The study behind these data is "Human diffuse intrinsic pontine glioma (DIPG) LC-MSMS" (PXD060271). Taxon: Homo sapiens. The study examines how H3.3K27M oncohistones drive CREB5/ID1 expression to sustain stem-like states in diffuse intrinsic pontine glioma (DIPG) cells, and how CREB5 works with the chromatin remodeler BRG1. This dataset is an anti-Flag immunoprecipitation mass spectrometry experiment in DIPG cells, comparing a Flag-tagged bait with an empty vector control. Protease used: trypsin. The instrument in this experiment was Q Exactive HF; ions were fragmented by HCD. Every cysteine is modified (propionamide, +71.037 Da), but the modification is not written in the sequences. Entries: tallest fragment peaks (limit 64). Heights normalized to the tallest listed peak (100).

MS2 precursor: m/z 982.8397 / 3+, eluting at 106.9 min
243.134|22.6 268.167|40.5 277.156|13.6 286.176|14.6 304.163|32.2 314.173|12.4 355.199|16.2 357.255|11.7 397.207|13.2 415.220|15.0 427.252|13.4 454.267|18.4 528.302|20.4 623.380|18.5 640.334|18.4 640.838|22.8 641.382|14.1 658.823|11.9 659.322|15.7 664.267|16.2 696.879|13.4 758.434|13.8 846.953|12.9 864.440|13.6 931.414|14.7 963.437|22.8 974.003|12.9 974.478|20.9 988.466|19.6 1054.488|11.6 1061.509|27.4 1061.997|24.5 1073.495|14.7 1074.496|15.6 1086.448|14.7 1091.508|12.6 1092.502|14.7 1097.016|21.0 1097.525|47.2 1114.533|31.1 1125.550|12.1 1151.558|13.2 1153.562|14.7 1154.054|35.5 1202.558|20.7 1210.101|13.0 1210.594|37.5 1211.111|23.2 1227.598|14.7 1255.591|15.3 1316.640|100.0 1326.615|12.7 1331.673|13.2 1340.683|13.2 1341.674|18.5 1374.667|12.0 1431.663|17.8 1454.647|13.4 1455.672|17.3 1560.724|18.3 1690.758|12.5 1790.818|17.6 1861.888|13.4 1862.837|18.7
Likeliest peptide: LTALELIAFLATEEDPKQWLNMDER (98%)
Mods: none | Monoisotopic mass: 2945.4845 Da | Error: +4.3 ppm | Share of listed intensity explained: 53% | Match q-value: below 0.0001 | Protein: Activating signal cointegrator 1 complex subunit 3 (ASCC3, Q8N3C0) | Location: 1570-1594 | Taxon: Homo sapiens
Annotation:
1316.640 → y10
1097.525 → y18^2+ isotope
268.167 → b3-H2O
1154.054 → y19^2+ isotope
304.163 → y2
1061.509 → y17^2+
963.437 → y7
1097.016 → y18^2+
1202.558 → y9-NH3
528.302 → b5
623.380 → b6-H2O
1560.724 → y12
1431.663 → y11
1790.818 → y14
664.267 → y5
659.322 → y10^2+ isotope
1074.496 → y8-H2O isotope
415.220 → TALE internal
1153.562 → y19^2+
931.414 → y15^2+
1073.495 → y8-H2O
1092.502 → y8 isotope
286.176 → b3
641.382 → b6
427.252 → ALEL internal
1210.101 → y20^2+
1091.508 → y8
314.173 → ALE internal
658.823 → y10^2+